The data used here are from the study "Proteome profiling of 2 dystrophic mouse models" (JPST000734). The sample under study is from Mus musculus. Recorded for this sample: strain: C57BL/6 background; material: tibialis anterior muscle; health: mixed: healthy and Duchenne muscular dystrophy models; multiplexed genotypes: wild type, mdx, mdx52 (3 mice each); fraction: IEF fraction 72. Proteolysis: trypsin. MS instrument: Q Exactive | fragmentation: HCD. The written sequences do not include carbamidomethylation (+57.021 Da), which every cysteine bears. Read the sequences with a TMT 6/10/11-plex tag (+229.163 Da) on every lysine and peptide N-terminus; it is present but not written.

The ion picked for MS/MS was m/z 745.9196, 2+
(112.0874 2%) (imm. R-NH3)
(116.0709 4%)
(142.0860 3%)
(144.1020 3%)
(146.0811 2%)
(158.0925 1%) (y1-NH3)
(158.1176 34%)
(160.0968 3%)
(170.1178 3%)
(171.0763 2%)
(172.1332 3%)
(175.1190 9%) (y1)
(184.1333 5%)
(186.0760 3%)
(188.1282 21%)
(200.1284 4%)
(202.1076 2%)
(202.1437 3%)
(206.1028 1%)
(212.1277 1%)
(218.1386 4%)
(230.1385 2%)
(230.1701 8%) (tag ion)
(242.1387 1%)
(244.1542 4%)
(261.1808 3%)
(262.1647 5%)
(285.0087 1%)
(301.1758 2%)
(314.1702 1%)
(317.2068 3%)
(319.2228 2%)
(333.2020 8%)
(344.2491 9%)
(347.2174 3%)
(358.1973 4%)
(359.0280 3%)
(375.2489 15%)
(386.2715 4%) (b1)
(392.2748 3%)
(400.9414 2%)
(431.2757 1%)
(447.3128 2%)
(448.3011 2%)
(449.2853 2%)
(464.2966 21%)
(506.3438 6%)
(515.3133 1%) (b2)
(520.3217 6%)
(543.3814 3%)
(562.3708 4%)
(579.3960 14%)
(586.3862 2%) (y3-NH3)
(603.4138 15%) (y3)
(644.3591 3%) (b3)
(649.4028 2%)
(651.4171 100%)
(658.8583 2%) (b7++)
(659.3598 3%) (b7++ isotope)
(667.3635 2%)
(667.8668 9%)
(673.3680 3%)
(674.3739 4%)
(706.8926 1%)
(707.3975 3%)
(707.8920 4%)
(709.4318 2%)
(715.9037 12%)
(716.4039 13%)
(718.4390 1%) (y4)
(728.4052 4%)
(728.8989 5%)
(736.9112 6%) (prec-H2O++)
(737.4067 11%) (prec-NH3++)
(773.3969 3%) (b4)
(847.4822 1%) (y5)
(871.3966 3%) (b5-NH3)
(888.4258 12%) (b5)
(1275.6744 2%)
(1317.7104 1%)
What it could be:
1. REEEDAKR	90%
Modifications: only the fixed ones; Chemical formula: C56[13C]8H109N17[15N]2O21; Precursor mass error: -0.5 ppm; Matched intensity: 18%; Taxon: Mus musculus; Observed mass: 1489.825 Da